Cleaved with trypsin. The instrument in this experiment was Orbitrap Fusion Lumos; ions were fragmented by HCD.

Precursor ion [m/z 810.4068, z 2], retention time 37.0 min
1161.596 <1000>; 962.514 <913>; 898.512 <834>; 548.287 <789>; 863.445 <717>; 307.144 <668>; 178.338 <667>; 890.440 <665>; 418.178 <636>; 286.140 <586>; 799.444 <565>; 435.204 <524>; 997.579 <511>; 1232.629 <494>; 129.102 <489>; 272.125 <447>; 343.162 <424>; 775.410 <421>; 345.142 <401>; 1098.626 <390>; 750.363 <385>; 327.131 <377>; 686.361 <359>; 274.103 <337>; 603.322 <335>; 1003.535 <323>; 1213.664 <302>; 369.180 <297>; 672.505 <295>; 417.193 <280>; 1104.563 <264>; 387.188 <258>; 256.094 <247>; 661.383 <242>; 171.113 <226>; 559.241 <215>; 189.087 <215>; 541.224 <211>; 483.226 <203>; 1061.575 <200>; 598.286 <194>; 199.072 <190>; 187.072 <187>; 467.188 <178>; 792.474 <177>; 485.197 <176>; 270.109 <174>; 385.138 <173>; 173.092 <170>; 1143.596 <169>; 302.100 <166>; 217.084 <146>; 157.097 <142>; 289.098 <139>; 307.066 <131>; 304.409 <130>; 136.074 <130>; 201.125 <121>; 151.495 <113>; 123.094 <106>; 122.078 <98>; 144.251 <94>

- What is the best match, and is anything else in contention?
  - GVDADTVVLM[Oxidation]AAQASR (confidence 0.98)

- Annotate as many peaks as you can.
  m/z 129.10: a(2)
m/z 157.10: b(2)
m/z 272.13: b(3)
m/z 302.10: int. DAD
m/z 343.16: b(4)
m/z 418.18: int. M[Oxidation]AAQ
m/z 541.22: b(6)-H2O
m/z 559.24: b(6)
m/z 603.32: y(6)
m/z 686.36: y(7)-CH4SO
m/z 750.36: y(7)
m/z 799.44: y(8)-CH4SO
m/z 863.45: y(8)
m/z 898.51: y(9)-CH4SO
m/z 962.51: y(9)
m/z 997.58: y(10)-CH4SO
m/z 1061.58: y(10)
m/z 1098.63: y(11)-CH4SO
m/z 1213.66: y(12)-CH4SO
Probable second peptide in the scan: IGDTAGTIDNIIQC[Carbamidomethyl]K [z=2] - b(2) 171.11, b(3) 286.14, y(2) 307.14, b(4) 387.19, y(3) 435.20, y(4) 548.29, y(6) 775.41, y(7) 890.44, y(10) 1161.60, y(11) 1232.63